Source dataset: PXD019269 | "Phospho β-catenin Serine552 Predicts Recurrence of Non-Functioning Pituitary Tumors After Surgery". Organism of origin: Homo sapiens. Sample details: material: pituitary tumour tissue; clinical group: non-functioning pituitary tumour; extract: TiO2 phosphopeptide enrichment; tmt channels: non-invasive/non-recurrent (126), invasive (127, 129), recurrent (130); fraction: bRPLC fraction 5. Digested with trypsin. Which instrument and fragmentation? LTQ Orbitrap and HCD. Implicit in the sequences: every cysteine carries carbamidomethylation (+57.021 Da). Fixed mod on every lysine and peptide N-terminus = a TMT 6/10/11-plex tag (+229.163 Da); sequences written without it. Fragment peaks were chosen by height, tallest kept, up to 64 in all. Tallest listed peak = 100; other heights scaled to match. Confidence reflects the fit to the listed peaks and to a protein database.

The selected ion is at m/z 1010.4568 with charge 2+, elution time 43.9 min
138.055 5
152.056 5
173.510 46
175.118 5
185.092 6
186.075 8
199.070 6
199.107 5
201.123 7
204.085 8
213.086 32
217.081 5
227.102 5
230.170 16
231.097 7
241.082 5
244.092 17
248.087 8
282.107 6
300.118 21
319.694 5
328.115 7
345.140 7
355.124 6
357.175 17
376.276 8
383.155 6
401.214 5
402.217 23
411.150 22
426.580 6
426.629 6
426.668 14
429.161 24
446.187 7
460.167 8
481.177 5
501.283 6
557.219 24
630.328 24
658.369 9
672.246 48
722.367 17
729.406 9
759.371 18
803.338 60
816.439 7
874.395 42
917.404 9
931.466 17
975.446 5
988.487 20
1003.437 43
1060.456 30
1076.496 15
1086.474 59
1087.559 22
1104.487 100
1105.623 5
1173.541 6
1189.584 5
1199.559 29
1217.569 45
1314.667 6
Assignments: [(185.09, "internal PD-CO"), (199.07, "internal SE-H2O"), (213.09, "internal PD"), (217.08, "internal SE"), (230.17, "cleaved tag"), (231.10, "internal ET"), (244.09, "internal QD"), (282.11, "internal PDS-H2O"), (300.12, "internal PDS"), (345.14, "internal SEQ"), (357.18, "y3-H2O"), (402.22, "b2"), (429.16, "internal PDSE"), (460.17, "internal DSEQ"), (501.28, "b3"), (557.22, "internal PDSEQ"), (630.33, "b4"), (672.25, "internal PDSEQD"), (759.37, "b5"), (803.34, "y7"), (874.40, "b6"), (975.45, "a7"), (1003.44, "b7"), (1076.50, "a8"), (1086.47, "b8-H2O"), (1104.49, "b8"), (1199.56, "b9-H2O"), (1217.57, "b9")]
Possible sequences: {"GDVEEDETIPDSEQDI": "99%"}
Modified residues: only the fixed ones | Elemental formula: C80[13C]4H131N18[15N]O38 | Monoisotopic mass: 2018.9007 Da | Error: -0.8 ppm | Matched intensity: 66% | Backbone bonds with an ion: 8 of 15 | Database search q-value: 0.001 | Source protein: Transportin-1 (TNPO1, Q92973) | Position in protein: 328-343 | Protein's organism: Homo sapiens | Peptide ends: one end was not made by the enzyme